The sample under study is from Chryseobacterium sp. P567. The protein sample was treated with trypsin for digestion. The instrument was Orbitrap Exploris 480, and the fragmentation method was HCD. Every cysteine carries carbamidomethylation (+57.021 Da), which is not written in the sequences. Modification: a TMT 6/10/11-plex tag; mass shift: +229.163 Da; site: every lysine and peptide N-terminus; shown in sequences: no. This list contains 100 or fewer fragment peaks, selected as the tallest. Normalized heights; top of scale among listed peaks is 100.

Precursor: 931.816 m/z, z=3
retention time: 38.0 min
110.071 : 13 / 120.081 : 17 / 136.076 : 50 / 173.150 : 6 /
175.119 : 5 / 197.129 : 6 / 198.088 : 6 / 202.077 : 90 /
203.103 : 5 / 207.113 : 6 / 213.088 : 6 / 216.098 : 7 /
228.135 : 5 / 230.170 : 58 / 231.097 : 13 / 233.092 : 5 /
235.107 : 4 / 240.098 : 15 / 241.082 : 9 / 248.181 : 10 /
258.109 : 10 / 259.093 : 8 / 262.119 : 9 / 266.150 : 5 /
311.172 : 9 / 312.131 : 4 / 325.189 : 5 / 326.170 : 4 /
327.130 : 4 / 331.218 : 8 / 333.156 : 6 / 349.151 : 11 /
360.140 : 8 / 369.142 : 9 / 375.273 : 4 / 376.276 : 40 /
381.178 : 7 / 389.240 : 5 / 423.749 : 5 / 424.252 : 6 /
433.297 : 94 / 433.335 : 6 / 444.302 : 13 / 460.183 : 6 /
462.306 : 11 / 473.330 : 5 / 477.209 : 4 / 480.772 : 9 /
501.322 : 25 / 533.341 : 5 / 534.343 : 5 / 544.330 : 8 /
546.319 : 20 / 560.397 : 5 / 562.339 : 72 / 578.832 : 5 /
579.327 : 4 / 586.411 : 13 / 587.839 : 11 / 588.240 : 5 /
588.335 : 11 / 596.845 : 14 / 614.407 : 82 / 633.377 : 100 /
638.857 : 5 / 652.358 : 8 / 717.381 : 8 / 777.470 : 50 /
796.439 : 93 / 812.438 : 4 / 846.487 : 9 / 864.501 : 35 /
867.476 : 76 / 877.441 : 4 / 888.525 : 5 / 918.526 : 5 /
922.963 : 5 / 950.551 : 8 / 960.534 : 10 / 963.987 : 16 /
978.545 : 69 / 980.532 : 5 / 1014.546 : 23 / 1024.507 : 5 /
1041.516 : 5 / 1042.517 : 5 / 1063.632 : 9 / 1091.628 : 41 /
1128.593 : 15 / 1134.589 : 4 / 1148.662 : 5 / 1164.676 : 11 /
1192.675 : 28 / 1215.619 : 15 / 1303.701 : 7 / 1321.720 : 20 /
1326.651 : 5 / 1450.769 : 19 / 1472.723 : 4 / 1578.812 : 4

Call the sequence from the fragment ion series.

The precursor has m/z 931.816 and charge 3+, which gives a neutral mass of 2792.426 Da.

y series, reading in from the C-terminus, initial value water plus a proton (19.018):
y1 376.276: +357.258 = K(+229.16)
y2 433.297: +57.021 = G
y3 562.339: +129.042 = E
y4 633.377: +71.038 = A
y5 796.439: +163.062 = Y
y6 867.476: +71.037 = A
y7 1014.546: +147.070 = F
y8 1128.593: +114.047 = N
y9 1215.619: +87.026 = S
y11 1472.723: +257.104 = maybe A + W, or E + Q; order not shown
Subtract the last y ion from the whole peptide (MH+): 1320.71 = residues not identified by this step

b-ion series, N-terminus onward, starting at 1.007 (a proton):
b1 331.218: +330.211 = T with the terminal +229.16
b2 444.302: +113.084 = L/I
b3 501.322: +57.020 = G
b4 614.407: +113.085 = L/I
b5 777.470: +163.063 = Y
b6 864.501: +87.031 = S
b7 978.545: +114.044 = N
b8 1091.628: +113.083 = L/I
b9 1192.675: +101.047 = T
b10 1321.720: +129.045 = E
b11 1450.769: +129.049 = E
b12 1578.812: +128.043 = Q

The peptide comes out as TIGIYSNLTEEQSNFAYAEGK, calculated mass 2792.427 Da. The steps do not tell L from I, so the letters chosen there are not shown by the ladders.

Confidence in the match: almost certain
Peaks accounted for:
120.08,imm(F)
136.08,imm(Y)
198.09,internal QS-18
203.10,internal TE-28
207.11,internal AY-28
213.09,internal TE-18
216.10,internal QS
228.14,internal NL
230.17,intact tag
231.10,internal TE
235.11,internal AY
240.10,internal EQ-18
241.08,internal EE-18
258.11,internal EQ
259.09,internal EE
262.12,internal NF
331.22,b1
333.16,internal NFA
349.15,internal SNF
360.14,internal TEE
376.28,y1
433.30,y2
444.30,b2
473.33,a3
477.21,internal QSNF
501.32,b3
544.33,y3-18
562.34,y3
586.41,a4
614.41,b4
633.38,y4
777.47,b5
796.44,y5
846.49,b6-18
864.50,b6
867.48,y6
950.55,a7
960.53,b7-18
978.55,b7
1014.55,y7
1063.63,a8
1091.63,b8
1128.59,y8
1164.68,a9
1192.68,b9
1215.62,y9
1303.70,b10-18
1321.72,b10
1326.65,y10-17
1450.77,b11
1472.72,y11
1578.81,b12